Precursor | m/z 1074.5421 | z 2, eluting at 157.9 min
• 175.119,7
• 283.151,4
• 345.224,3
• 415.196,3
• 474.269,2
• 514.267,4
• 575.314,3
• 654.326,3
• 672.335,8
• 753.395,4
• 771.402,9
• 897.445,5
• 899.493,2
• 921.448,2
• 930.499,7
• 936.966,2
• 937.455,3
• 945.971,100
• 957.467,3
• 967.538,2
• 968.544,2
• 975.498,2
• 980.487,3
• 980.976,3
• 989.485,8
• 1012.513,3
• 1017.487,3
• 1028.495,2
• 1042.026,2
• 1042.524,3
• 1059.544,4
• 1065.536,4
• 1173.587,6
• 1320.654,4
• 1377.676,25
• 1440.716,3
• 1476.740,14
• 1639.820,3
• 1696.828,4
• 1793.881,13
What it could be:
  IGSPPGYVGFNEGGQLTEAVR	secure
Theoretical neutral mass: 2147.0647 Da
Backbone bonds with an ion: 15 of 20
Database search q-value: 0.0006
Measured neutral mass: 2147.070 Da
Order taken from the database: I1-G2, G13-L16, A19-V20
Labelled peaks:
• 175.119,7 [y1]
• 283.151,4 [unknown]
• 345.224,3 [y3]
• 415.196,3 [internal PPGY]
• 474.269,2 [y4]
• 514.267,4 [internal PPGYV]
• 575.314,3 [y5]
• 654.326,3 [b7-H2O]
• 672.335,8 [b7]
• 753.395,4 [b8-H2O]
• 771.402,9 [b8]
• 897.445,5 [y17^2]
• 899.493,2 [unknown]
• 921.448,2 [unknown]
• 930.499,7 [y9]
• 936.966,2 [y18-H2O^2]
• 937.455,3 [y18-NH3^2]
• 945.971,100 [y18^2]
• 957.467,3 [unknown]
• 967.538,2 [unknown]
• 968.544,2 [unknown]
• 975.498,2 [b10]
• 980.487,3 [y19-H2O^2]
• 980.976,3 [y19-NH3^2]
• 989.485,8 [y19^2]
• 1012.513,3 [unknown]
• 1017.487,3 [unknown]
• 1028.495,2 [unknown]
• 1042.026,2 [unknown]
• 1042.524,3 [y10-NH3]
• 1059.544,4 [y10]
• 1065.536,4 [p-H2O^2]
• 1173.587,6 [y11]
• 1320.654,4 [y12]
• 1377.676,25 [y13]
• 1440.716,3 [unknown]
• 1476.740,14 [y14]
• 1639.820,3 [y15]
• 1696.828,4 [y16]
• 1793.881,13 [y17]

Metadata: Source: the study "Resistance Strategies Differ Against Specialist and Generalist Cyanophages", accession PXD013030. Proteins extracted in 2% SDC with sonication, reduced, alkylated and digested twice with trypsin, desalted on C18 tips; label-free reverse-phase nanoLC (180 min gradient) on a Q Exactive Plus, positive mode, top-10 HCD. Experimental condition: organism: Synechococcus; treatment: cyanophage infection. Proteins were cut into peptides with trypsin. Which fragmentation method? HCD.